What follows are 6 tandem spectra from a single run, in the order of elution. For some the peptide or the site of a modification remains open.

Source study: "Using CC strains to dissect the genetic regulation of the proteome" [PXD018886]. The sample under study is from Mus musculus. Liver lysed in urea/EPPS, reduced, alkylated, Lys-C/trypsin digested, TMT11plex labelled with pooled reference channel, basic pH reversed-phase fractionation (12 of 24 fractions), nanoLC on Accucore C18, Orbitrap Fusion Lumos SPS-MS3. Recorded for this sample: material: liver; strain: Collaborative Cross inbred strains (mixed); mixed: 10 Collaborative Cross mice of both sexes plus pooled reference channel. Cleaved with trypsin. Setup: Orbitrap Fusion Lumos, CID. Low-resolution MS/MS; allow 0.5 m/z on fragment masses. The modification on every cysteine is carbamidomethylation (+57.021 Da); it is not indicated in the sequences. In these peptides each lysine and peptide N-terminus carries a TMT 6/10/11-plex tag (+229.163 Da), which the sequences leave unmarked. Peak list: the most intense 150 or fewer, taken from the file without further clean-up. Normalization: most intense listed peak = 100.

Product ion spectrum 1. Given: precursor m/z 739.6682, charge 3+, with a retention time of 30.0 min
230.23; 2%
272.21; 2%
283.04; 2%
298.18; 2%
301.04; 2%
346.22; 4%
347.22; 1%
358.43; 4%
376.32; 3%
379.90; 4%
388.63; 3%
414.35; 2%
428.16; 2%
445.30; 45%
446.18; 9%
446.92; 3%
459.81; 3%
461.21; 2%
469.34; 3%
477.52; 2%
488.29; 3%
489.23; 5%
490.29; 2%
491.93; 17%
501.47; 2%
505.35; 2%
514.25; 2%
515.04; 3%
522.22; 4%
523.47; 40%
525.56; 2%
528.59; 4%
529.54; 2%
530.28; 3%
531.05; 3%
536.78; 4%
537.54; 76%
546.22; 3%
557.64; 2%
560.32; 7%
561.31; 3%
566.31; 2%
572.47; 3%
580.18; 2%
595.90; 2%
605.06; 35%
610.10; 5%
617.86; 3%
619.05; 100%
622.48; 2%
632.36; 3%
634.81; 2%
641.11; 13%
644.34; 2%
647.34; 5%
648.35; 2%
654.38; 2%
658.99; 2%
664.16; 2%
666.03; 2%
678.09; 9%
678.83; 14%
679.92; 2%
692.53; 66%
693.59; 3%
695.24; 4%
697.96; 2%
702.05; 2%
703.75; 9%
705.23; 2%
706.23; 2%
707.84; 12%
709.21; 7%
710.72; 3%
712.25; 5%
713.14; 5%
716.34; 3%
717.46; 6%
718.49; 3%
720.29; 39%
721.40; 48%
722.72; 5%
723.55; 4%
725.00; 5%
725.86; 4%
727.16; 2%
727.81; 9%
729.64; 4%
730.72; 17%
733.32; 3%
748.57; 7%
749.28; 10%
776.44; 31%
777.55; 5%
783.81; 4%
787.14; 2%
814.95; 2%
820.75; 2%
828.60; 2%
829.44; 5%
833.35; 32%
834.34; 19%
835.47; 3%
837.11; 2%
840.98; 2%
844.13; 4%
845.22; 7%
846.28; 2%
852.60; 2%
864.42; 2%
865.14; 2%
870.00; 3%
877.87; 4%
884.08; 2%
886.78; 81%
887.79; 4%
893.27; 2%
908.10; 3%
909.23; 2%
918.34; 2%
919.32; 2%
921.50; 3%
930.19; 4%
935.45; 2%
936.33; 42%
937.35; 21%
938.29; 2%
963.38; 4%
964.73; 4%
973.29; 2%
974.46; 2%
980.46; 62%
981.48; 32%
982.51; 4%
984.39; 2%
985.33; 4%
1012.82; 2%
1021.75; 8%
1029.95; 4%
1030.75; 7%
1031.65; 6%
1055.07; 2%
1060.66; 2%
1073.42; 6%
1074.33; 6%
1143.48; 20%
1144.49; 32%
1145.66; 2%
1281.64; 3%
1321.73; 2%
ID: QMGTECHYFICDVGNR with an M+1 precursor
Probability: 99%
Matched intensity: 55%
Identified fragments:
y_3: 346.22
y_4: 445.30
y_5: 560.32
y_6: 720.29
y_7: 833.35
y_8: 980.46
y_9: 1143.48
y_10++: 641.11
b_2: 489.23
b_3: 546.22
b_4: 647.34
b_5: 776.44
b_7: 1073.42
b_7++: 537.54
b_8++: 619.05
b_9++: 692.53
b_10++: 749.28
b_12++: 886.78
b_6 or b_13++: 936.33
y_4 13C: 446.18
y_5 13C: 561.31
b_4 13C: 648.35
b_5 13C: 777.55
y_7 13C: 834.34
y_8 13C: 981.48

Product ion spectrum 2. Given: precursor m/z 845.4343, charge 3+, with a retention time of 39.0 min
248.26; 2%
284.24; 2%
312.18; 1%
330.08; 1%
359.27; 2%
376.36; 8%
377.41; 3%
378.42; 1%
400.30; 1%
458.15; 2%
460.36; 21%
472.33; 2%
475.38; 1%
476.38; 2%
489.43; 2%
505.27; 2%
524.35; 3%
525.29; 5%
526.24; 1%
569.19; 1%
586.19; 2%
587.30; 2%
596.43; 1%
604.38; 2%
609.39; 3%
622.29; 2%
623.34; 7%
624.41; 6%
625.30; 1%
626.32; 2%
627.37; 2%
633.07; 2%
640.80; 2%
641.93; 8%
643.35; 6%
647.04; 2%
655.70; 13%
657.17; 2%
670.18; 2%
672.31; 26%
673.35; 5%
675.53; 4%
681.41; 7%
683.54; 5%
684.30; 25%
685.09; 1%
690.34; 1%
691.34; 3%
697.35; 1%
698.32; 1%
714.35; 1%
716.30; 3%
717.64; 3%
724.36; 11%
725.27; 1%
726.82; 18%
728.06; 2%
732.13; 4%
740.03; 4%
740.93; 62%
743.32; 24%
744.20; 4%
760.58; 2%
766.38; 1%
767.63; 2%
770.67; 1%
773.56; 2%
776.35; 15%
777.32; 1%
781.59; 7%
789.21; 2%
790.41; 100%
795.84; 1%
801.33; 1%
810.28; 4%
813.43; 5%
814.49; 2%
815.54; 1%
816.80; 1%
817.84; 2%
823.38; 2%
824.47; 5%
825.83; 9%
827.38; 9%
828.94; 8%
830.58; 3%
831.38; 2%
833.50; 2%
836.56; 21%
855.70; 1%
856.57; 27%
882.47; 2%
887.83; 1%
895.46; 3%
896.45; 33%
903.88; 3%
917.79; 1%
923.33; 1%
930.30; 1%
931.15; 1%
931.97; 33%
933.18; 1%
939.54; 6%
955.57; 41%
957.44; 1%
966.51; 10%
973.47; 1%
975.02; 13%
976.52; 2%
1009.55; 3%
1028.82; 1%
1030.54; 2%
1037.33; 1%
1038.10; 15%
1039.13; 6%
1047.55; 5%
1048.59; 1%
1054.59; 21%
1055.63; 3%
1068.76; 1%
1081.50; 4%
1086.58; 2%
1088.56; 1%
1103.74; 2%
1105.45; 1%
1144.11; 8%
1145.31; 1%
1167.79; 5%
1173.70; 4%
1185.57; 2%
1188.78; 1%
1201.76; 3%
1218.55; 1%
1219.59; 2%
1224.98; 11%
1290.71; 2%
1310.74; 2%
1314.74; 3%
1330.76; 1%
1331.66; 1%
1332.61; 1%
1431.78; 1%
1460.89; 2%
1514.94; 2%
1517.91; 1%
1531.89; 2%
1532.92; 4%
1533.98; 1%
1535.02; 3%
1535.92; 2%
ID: unknown

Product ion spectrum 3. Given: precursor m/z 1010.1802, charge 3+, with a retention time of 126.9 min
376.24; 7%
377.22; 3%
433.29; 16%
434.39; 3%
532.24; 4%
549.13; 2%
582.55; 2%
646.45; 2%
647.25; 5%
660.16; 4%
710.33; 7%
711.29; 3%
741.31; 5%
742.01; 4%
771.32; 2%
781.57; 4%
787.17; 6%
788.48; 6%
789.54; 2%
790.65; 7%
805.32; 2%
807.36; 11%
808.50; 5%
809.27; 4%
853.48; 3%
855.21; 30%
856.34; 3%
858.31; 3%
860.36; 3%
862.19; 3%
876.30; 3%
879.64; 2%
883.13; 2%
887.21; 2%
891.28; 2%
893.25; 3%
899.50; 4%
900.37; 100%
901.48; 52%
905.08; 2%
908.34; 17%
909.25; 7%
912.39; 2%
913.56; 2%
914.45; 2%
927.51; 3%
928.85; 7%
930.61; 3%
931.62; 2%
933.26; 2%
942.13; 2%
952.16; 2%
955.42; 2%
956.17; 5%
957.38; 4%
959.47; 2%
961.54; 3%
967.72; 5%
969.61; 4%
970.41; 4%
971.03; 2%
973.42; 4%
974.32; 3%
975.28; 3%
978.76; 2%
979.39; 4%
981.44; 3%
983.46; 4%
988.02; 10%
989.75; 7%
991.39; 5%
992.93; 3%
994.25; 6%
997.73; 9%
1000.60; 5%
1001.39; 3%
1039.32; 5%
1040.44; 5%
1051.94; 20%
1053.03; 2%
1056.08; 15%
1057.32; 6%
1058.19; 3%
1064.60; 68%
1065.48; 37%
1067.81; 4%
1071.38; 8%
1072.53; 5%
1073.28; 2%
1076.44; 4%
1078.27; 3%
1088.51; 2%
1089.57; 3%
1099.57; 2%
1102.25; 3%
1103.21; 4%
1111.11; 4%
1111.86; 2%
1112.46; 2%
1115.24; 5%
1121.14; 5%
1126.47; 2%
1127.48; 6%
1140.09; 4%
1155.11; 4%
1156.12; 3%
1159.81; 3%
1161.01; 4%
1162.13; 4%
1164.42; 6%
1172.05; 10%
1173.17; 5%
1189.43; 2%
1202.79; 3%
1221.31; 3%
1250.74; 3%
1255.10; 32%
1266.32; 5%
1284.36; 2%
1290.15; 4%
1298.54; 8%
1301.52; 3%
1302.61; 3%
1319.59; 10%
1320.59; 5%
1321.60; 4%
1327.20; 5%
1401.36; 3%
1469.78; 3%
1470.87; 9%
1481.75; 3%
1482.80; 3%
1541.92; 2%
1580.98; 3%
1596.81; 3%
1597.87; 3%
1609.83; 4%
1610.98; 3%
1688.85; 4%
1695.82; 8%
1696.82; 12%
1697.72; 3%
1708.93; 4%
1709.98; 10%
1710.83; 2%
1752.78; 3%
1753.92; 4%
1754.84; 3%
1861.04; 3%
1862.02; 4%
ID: GEEEILPPCNLQVFTYTCDVGK with an M+1 precursor
Probability: 99%
Matched intensity: 42%
Identified fragments:
y_1: 376.24
y_2: 433.29
y_3: 532.24
y_4: 647.25
y_5: 807.36
y_6: 908.34
y_9: 1319.59
y_16++: 1064.60
b_6: 900.37
b_7: 997.73
b_11: 1481.75
b_12: 1609.83
b_13: 1708.93
b_13++: 855.21
b_20++: 1298.54
b_16-H2O++ or b_16-NH3++: 1051.94
y_2 13C: 434.39
y_5 13C: 808.50
b_6 13C: 901.48
y_6 13C: 909.25
y_9 13C: 1320.59
b_11 13C: 1482.80
b_12 13C: 1610.98

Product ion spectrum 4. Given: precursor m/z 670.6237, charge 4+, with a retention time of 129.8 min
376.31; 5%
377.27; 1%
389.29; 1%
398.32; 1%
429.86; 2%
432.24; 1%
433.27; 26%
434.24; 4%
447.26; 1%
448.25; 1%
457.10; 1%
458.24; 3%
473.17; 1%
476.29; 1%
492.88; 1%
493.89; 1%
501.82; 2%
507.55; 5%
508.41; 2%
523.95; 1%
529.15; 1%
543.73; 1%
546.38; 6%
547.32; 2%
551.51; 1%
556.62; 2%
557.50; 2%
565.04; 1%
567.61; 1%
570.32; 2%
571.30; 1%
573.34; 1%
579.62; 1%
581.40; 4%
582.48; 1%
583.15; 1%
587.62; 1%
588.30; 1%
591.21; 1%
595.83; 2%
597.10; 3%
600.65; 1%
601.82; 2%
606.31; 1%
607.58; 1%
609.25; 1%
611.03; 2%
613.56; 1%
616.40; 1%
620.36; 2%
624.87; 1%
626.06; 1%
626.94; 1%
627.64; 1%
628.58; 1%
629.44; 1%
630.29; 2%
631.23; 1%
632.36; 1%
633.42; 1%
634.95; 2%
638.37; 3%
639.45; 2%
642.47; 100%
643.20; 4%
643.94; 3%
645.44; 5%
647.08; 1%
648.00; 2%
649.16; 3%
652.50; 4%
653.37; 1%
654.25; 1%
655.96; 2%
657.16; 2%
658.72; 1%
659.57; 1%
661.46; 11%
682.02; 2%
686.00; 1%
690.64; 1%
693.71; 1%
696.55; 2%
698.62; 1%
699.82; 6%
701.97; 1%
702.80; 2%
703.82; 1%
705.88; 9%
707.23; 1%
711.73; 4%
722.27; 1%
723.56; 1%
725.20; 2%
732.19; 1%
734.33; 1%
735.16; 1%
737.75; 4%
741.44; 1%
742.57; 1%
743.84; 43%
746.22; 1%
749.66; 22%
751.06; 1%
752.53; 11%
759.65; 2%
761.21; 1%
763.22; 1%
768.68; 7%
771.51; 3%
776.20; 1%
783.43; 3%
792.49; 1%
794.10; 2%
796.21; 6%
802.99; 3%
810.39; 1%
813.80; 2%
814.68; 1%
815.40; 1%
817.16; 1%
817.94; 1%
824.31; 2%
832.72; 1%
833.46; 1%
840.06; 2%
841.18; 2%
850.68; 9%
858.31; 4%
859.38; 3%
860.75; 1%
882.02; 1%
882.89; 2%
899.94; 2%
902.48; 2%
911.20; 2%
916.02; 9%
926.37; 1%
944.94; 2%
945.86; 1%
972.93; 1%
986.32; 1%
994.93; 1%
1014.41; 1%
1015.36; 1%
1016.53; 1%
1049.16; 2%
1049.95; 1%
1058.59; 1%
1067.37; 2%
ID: GTDELLGVM[Oxidation]DQVTIINSTLGK with an M+1 precursor
Probability: 90%
Matched intensity: 24%
Identified fragments:
y_1: 376.31
y_2: 433.27
y_3: 546.38
y_12++: 759.65
b_12++: 752.53
b_15++: 916.02
b_12-H2O++: 743.84
b_14-H2O++: 850.68
y_1 13C: 377.27
y_2 13C: 434.24
y_3 13C: 547.32

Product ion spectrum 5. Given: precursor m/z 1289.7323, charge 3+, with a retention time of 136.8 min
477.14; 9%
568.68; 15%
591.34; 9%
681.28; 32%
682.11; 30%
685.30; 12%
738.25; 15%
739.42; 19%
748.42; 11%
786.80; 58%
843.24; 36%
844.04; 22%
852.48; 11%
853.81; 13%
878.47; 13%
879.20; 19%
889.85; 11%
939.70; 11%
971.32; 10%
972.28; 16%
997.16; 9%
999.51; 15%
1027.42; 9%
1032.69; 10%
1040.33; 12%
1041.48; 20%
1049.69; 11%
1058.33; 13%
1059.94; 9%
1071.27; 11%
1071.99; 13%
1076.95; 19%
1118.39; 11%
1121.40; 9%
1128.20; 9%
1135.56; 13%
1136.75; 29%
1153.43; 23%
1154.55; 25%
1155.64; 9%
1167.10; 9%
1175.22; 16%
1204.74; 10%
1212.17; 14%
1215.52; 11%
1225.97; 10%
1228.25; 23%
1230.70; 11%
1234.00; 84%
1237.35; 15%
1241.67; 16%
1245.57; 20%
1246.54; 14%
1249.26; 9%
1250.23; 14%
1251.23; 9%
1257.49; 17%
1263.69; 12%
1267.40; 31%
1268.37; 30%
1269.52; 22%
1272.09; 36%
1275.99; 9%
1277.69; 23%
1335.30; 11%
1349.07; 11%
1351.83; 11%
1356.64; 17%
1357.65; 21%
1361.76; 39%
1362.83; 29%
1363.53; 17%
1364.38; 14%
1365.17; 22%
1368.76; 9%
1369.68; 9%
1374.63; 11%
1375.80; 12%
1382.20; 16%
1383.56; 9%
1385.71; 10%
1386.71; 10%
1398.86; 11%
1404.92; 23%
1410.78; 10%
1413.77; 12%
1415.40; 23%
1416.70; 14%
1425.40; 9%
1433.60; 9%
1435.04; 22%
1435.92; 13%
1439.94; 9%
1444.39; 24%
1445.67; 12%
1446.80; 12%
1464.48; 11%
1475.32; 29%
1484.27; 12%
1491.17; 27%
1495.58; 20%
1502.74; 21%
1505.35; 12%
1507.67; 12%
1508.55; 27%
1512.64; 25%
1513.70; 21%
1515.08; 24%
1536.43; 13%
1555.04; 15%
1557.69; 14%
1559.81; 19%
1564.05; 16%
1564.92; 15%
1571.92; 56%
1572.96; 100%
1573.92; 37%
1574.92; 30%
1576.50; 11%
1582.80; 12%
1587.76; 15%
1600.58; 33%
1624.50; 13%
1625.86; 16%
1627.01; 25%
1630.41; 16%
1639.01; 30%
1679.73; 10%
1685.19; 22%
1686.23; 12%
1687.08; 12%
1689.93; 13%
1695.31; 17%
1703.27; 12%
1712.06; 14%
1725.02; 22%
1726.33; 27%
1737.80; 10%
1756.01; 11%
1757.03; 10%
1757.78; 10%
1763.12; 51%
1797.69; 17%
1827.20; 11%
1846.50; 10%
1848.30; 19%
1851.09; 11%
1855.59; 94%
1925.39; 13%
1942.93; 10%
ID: LTFFNSTLNTSGLVAQGEALPIPGAHRPGLVTK with an M+2 precursor
Probability: 90%
Matched intensity: 20%
Identified fragments:
y_2: 477.14
y_7: 999.51
y_8: 1136.75
y_11: 1361.76
y_11++: 681.28
y_13: 1571.92
y_13++: 786.80
y_15: 1756.01
y_19++: 1071.27
y_23++: 1249.26
b_3: 591.34
b_5: 852.48
b_9: 1267.40
b_10: 1368.76
b_12: 1512.64
b_13: 1625.86
b_14: 1725.02
b_25++: 1365.17
b_4 or y_12++: 738.25
y_14++ or y_6: 843.24
b_9 13C: 1268.37
y_11 13C: 1362.83
b_10 13C: 1369.68
b_12 13C: 1513.70
y_15 13C: 1757.03

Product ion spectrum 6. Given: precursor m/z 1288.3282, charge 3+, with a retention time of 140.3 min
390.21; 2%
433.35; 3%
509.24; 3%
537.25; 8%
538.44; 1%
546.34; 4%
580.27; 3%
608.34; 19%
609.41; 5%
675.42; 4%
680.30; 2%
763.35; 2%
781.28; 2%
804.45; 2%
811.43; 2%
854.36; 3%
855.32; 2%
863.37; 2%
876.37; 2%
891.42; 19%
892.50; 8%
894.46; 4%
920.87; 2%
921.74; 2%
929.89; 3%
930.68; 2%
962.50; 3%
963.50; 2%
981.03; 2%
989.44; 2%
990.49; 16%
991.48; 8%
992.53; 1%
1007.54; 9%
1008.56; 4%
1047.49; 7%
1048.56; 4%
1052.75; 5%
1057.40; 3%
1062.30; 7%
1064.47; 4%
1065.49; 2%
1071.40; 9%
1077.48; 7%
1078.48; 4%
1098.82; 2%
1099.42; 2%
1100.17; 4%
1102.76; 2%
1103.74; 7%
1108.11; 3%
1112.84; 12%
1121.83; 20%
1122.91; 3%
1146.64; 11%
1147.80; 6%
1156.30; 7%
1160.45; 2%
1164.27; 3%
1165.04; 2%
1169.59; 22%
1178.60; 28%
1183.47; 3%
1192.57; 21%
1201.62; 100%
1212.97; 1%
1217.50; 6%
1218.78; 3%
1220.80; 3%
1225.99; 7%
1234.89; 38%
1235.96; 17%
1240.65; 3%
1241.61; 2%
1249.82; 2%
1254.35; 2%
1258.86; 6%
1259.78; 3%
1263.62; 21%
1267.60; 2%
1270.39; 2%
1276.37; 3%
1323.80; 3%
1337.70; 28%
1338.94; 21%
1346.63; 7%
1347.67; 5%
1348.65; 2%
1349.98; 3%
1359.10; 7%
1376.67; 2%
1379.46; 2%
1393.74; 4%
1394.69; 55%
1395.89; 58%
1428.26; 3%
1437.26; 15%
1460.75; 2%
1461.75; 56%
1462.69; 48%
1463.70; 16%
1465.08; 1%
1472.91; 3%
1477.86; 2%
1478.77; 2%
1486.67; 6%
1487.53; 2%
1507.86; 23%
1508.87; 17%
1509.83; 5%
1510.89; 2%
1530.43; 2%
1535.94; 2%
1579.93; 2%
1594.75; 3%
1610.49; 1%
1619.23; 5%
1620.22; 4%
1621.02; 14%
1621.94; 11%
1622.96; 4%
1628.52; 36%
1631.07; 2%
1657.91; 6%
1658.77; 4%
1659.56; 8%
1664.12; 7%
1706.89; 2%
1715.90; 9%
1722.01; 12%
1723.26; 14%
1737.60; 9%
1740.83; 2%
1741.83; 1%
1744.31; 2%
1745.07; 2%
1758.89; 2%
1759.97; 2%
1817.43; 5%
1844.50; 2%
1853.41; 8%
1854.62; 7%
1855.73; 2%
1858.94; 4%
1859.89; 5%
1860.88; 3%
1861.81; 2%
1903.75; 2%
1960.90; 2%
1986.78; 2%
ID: CFAPWVGVAEDPVTGSTHTLLGPYWSEELGK with an M+1 precursor
Probability: 99%
Matched intensity: 56%
Identified fragments:
y_2: 433.35
y_3: 546.34
y_4: 675.42
y_5: 804.45
y_7: 1077.48
y_8: 1240.65
y_9: 1337.70
y_10: 1394.69
y_11: 1507.86
y_12: 1621.02
y_13: 1722.01
y_14: 1858.94
y_17++: 1052.75
y_20++: 1201.62
y_21++: 1258.86
b_1: 390.21
b_2: 537.25
b_3: 608.34
b_6: 990.49
b_7: 1047.49
b_8: 1146.64
b_10: 1346.63
b_11: 1461.75
b_13: 1657.91
b_18++: 1071.40
b_19++: 1121.83
b_21++: 1234.89
b_22++: 1263.62
b_19-H2O++: 1112.84
a_2: 509.24
a_3: 580.27
a_6: 962.50
b_5 or y_6: 891.42
y_20-NH3++ or y_20-H2O++: 1192.57
b_2 13C: 538.44
b_3 13C: 609.41
b_6 13C: 991.48
b_7 13C: 1048.56
y_7 13C: 1078.48
b_8 13C: 1147.80
y_8 13C: 1241.61
b_10 13C: 1347.67
b_11 13C: 1462.69
y_11 13C: 1508.87
y_12 13C: 1621.94
y_14 13C: 1859.89